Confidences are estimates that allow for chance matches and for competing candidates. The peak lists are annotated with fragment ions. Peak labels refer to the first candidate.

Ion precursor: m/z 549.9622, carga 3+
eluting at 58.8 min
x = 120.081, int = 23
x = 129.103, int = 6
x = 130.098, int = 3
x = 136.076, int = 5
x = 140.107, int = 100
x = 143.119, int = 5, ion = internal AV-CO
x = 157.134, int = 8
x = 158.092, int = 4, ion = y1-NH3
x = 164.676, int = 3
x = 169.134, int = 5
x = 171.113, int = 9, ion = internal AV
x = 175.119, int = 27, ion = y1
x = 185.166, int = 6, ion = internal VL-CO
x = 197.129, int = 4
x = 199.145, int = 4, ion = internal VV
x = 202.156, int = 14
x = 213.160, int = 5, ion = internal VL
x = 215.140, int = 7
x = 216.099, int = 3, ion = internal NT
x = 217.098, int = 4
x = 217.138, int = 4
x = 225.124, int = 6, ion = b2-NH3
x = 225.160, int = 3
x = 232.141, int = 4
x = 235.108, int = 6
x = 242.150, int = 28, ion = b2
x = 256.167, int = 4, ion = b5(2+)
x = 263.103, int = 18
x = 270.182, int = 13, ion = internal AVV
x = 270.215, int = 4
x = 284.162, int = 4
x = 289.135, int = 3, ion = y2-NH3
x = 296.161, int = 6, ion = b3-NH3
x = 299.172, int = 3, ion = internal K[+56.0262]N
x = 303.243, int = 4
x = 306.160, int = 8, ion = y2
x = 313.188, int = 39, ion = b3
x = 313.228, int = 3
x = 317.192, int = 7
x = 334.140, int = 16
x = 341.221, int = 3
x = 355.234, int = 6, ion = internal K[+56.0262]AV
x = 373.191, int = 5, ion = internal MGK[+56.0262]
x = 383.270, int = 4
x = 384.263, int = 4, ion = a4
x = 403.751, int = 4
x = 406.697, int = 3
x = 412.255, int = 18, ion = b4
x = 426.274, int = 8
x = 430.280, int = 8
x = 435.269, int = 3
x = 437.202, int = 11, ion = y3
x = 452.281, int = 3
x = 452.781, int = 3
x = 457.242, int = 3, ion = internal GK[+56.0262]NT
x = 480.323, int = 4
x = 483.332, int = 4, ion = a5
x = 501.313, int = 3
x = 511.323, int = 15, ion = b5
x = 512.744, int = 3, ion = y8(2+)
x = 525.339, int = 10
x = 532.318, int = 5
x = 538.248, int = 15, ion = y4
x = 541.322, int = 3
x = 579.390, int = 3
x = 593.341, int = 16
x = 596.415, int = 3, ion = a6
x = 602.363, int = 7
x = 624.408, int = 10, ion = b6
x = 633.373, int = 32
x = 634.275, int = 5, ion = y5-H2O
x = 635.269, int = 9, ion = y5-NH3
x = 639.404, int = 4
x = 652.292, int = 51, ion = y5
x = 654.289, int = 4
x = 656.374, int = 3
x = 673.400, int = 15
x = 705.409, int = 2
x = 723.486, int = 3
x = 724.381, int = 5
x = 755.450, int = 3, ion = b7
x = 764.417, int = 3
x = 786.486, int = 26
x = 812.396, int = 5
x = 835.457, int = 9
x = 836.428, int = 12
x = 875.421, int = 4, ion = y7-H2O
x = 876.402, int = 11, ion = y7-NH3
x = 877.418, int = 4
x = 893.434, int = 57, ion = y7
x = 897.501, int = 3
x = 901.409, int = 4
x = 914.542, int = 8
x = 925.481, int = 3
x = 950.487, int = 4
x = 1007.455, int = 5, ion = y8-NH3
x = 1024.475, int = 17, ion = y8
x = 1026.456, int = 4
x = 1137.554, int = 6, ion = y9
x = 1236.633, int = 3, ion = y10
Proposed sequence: GK[+56.0262]AVVLMGK[+56.0262]NTMMR
Certainty: 90%
PTMs: propionylation on K2 and propionylation on K9 | Monoisotopic mass: 1646.8670 Da | Explained intensity: 47% | Cleavages seen: 11 of 13 | Source protein: Large ribosomal subunit protein uL10 (RPLP0, P05388) | Protein's organism: Homo sapiens | Precursor neutral mass: 1646.865 Da

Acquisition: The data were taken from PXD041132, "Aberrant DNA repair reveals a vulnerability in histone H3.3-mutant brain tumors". The sample is from Homo sapiens. Recorded for this sample: strain: U2OS; material: cells (histone gel bands from total extract). The proteins underwent trypsin digestion. MS instrument: Q Exactive HF | fragmentation: HCD.